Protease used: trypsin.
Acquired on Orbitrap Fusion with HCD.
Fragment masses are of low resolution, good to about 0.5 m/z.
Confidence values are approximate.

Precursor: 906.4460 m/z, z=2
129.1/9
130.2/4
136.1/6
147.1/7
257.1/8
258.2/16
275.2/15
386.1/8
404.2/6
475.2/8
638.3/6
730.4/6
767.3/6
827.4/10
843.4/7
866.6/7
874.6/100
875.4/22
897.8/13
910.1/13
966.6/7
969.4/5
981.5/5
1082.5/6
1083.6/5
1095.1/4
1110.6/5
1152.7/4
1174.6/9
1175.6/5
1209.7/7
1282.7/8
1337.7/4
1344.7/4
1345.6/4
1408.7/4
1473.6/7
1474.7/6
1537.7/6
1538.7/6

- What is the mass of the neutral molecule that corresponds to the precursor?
  Taking the proton mass 1.00728 off the m/z and then multiplying by 2 gives 1810.877 Da.

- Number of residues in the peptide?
  The peptide has 15 residues.

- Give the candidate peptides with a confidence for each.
  AM[Oxidation]RELLLSDEYAEQK
Estimated confidence: 99%

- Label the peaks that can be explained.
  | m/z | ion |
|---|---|
| 147.1 | y1 |
| 275.2 | y2 |
| 404.2 | y3 |
| 475.2 | y4 |
| 638.3 | y5 |
| 767.3 | y6 |
| 969.4 | y8 |
| 1082.5 | y9 |
| 730.4 | b6 |
| 843.4 | b7 |
| 1174.6 | b10 |
| 1337.7 | b11 |
| 1408.7 | b12 |
| 1537.7 | b13 |
| 129.1 | y1-H2O |
| 257.1 | y2-H2O |
| 258.2 | y2-NH3 |
| 386.1 | y3-H2O |
| 136.1 | immonium Y |
| 1083.6 | y9 isotope |
| 1175.6 | b10 isotope |
| 1538.7 | b13 isotope |

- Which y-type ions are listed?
  y1, y2, y3, y4, y5, y6, y8 and y9.

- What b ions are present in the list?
  b6, b7, b10, b11, b12 and b13.

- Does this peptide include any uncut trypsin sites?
  The missed-cleavage count is 1, with no cut after R3.